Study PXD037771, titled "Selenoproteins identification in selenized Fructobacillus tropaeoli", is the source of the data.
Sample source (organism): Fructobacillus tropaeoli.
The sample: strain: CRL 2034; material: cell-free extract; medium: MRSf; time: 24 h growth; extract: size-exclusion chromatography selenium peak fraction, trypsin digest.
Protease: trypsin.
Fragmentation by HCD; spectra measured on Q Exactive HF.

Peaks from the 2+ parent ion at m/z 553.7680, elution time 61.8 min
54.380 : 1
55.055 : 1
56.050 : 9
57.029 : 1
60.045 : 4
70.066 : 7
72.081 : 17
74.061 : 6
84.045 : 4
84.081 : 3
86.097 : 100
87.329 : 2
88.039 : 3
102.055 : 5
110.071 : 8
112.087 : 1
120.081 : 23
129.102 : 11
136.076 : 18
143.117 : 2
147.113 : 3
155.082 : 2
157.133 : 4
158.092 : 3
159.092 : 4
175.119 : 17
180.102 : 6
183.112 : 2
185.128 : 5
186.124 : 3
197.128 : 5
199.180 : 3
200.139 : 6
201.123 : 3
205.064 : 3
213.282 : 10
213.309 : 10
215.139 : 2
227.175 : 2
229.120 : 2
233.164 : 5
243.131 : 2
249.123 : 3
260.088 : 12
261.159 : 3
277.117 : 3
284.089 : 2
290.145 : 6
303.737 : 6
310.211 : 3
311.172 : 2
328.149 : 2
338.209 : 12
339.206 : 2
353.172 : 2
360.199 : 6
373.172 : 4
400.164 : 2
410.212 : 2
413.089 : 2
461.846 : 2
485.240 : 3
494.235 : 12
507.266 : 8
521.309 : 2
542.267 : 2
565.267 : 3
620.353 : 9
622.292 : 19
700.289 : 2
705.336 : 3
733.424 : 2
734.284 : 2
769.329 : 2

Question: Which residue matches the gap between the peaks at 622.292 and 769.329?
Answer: The gap comes to 147.037. The residue that fits is methionine (M) with oxidation, residue mass 147.035.

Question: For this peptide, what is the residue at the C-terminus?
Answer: R (arginine).

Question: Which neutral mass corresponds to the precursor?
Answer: In daltons, 1105.521, from (m/z − 1.00728) × 2.

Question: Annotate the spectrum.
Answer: y1 at 175.119; y2 at 290.145; y4 at 494.235; y5 at 565.267; y6 at 622.292; y7 at 769.329; b3 at 338.209; b4 at 485.240; b5 at 542.267; y1-NH3 at 158.092; a1 at 84.045; a2 at 197.128; a3 at 310.211; int(LL-CO) at 199.180; int(M[+15.9949]G) at 205.064; int(LL) at 227.175; imm. L/I at 86.097; imm. D at 88.039; imm. R-NH3 at 112.087; imm. F at 120.081

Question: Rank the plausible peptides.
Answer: [-17.0265]-QLLM[+15.9949]GAGFDR
P(correct): 0.99
Looks chimeric with: SGDLLLFGAGR [z=2] - b3 at 260.088; y4 at 360.199; b4 at 373.172; y5 at 507.266; y6 at 620.353